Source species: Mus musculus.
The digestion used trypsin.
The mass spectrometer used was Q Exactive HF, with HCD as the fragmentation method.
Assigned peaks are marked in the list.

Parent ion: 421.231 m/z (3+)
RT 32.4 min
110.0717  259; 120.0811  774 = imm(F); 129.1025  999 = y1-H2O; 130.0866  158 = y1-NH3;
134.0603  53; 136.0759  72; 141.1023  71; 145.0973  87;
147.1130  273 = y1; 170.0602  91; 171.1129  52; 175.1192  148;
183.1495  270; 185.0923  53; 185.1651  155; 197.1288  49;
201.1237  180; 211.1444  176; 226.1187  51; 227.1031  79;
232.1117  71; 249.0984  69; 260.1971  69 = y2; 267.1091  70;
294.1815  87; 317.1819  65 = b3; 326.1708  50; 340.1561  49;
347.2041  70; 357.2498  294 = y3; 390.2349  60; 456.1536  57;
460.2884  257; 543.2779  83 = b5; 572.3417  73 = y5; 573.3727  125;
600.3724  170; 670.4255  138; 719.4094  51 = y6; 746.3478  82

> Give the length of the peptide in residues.
Peptide length = 11 residues.

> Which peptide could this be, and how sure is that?
  KTSPEFSQPLK (prob. 0.99)